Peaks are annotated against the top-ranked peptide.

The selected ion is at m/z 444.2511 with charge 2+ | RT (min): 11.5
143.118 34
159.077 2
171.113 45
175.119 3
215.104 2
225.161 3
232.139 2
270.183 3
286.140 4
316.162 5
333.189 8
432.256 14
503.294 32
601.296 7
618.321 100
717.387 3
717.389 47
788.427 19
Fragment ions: y1 +R at 175.12, y2 +G at 232.14, y3 +T at 333.19, y4 +V at 432.26, y5 +A at 503.29, y6 +N(deam) at 618.32, y7 +V at 717.39, y8 +A at 788.43, b2 +VA at 171.11, b3 +V at 270.18, y3-NH3 at 316.16, y6-NH3 at 601.30, a2 at 143.12, internal TG at 159.08, internal VN(deam) at 215.10, internal AVN(deam) at 286.14
Proposed peptide: VAVN(deam)AVTGR
Estimated probability: 0.99
Formula: C37H66N12O13
Monoisotopic mass: 886.4872 Da
Precursor mass error: +0.5 ppm
Share of listed intensity explained: 98%

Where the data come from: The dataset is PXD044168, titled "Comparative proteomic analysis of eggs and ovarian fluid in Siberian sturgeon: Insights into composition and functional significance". Species of origin: Acipenser baerii. Digestion was done with trypsin. Analysis was carried out on Orbitrap Exploris 480.